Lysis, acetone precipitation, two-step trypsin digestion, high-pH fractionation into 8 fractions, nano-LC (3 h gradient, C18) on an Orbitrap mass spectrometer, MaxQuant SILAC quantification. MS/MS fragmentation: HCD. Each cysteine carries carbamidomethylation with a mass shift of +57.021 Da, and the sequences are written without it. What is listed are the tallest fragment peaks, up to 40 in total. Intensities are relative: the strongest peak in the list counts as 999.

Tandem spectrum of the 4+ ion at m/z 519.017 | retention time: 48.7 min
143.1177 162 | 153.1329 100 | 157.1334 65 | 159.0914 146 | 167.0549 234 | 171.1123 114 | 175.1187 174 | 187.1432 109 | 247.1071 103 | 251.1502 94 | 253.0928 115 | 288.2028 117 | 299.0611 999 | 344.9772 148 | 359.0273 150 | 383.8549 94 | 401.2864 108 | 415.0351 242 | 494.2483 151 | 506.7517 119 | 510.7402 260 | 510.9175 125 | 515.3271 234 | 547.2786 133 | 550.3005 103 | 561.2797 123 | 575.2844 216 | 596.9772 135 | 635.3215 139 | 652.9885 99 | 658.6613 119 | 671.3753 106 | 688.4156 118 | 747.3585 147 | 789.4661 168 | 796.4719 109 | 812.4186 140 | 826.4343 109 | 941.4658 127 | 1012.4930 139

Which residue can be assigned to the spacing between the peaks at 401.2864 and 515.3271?
The two peaks differ by 114.0407; this matches asparagine (N), residue mass 114.0429.

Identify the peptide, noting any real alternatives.
VADHLQFLHAECHNIIR
P(correct): 99%

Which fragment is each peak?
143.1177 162 a2+ | 153.1329 100 unknown | 157.1334 65 unknown | 159.0914 146 unknown | 167.0549 234 unknown | 171.1123 114 b2+ | 175.1187 174 y1+ | 187.1432 109 unknown | 247.1071 103 unknown | 251.1502 94 unknown | 253.0928 115 unknown | 288.2028 117 y2+ | 299.0611 999 unknown | 344.9772 148 unknown | 359.0273 150 unknown | 383.8549 94 y9+++ | 401.2864 108 y3+ | 415.0351 242 unknown | 494.2483 151 y16++++ | 506.7517 119 y8++ | 510.7402 260 unknown | 510.9175 125 unknown | 515.3271 234 y4+ | 547.2786 133 unknown | 550.3005 103 unknown | 561.2797 123 unknown | 575.2844 216 y9++ | 596.9772 135 unknown | 635.3215 139 unknown | 652.9885 99 unknown | 658.6613 119 y16+++ | 671.3753 106 unknown | 688.4156 118 unknown | 747.3585 147 unknown | 789.4661 168 unknown | 796.4719 109 unknown | 812.4186 140 y6+ | 826.4343 109 unknown | 941.4658 127 y7+ | 1012.4930 139 y8+